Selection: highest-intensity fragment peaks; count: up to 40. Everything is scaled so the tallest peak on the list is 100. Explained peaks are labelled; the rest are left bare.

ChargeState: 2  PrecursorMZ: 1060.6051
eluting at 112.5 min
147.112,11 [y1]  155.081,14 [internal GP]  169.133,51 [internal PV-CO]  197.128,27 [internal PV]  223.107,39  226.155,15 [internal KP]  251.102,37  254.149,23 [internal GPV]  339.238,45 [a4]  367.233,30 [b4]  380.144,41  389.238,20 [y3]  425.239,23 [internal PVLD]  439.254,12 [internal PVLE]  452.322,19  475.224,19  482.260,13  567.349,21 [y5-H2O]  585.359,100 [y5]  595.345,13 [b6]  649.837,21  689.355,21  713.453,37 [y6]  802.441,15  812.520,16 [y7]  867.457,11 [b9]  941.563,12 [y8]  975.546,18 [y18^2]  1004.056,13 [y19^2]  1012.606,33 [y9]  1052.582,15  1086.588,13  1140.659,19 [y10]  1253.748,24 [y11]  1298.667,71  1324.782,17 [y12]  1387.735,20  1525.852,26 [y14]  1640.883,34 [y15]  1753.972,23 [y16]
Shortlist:
1) IGPVLDSNALQAEVKPVLEK 99%
Calculated mass: 2119.1889 Da; Intensity explained: 67%; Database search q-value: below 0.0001; Protein match: Protein phosphatase 2, regulatory subunit A, beta b (PPP2R1B, A0A671WF64); Precursor neutral mass: 2119.196 Da

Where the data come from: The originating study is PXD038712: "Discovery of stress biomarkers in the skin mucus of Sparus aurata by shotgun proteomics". The sample material stems from Sparus aurata. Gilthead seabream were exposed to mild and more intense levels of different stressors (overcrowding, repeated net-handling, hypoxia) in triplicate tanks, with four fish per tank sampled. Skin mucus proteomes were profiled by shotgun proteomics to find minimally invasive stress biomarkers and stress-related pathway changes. The sample was digested using trypsin. Instrument | Q Exactive.